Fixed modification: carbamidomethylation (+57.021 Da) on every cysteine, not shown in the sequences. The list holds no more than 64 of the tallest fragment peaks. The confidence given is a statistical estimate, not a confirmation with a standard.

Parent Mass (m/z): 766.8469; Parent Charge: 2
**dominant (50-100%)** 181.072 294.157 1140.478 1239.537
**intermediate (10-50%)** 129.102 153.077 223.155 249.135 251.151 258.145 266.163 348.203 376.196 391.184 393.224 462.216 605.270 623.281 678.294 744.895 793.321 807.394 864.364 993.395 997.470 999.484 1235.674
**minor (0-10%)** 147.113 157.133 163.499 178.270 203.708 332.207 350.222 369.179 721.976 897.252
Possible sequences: {"(carb)-HLVFEADTDADEK": 0.85}
Modifications: carbamylation on the N-terminus
Elemental formula: C65H97N17O26
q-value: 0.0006
Fragment ions: 1140.478: y10 | 1239.537: y11 | 294.157: b2 | 181.072: b1 | 153.077: a1 | 864.364: y8 | 993.395: y9 | 258.145: y2-H2O | 462.216: y4 | 678.294: y6 | 129.102: y1-H2O | 793.321: y7 | 393.224: b3 | 266.163: a2 | 391.184: y3 | 147.113: y1

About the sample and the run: Organisms in this study: Spodoptera frugiperda and Trichoplusia ni. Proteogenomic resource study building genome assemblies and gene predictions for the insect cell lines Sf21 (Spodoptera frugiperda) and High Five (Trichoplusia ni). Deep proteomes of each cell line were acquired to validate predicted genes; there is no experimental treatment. Protein cleavage by trypsin. Note that fragments of known charge are reported as if singly charged.